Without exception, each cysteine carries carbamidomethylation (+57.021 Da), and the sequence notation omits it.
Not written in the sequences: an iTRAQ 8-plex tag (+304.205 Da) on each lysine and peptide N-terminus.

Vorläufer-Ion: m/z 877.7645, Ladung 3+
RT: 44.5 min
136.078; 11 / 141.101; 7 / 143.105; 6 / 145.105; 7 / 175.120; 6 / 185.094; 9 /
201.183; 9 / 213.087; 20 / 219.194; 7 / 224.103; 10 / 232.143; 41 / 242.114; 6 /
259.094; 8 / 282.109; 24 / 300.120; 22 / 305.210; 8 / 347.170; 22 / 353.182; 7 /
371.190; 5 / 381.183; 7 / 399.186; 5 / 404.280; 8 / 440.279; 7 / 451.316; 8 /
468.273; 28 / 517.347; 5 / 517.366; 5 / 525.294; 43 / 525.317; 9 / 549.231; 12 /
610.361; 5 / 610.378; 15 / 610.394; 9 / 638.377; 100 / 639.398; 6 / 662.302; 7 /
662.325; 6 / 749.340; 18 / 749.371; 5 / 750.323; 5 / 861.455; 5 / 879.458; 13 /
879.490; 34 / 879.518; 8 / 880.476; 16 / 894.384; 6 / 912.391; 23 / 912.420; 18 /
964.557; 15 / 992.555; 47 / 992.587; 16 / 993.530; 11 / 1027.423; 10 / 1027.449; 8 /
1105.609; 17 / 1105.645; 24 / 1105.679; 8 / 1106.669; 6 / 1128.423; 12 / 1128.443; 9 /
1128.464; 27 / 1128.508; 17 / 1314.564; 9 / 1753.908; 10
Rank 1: YGLPSGLLPDSVTDYSLSDDGR
Estimated confidence: 99%
Modified residues: only the fixed ones | Formula: C108[13C]7H179N28[15N]O41 | Intensity explained: 59% | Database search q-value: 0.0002 | Order not fixed by the main ion series: P4-G6, P9-D10, S11-V12, S18-D19
Ions assigned: 638.377 b3+, 525.294 b2+, 232.143 y2+, 879.490 b6+, 468.273 b1+, 1128.464 y10+, 282.109 int. PDS-H2O, 1105.645 b8+, 300.120 int. PDS, 347.170 y3+, 213.087 int. PD, 749.340 y7+, 912.420 y8+, 992.587 b7+, 549.231 y5+, 136.078 imm. Y, 224.103 int. PSG-H2O, 1027.423 y9+, 610.394 a3+, 1314.564 y12+, 305.210 tag ion, 662.302 y6+, 440.279 a1+, 894.384 y8-H2O+, 175.120 y1+, 242.114 int. PSG, 399.186 int. PDSV

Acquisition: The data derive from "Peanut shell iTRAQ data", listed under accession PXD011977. Taxon: Arachis hypogaea. Sample details: run type: fraction series; material: shell; extract: high-pH reversed-phase peptide fraction; itraq channels: mixed treatment conditions. The enzyme used for digestion was trypsin. Mass spectrometer: TripleTOF 5600.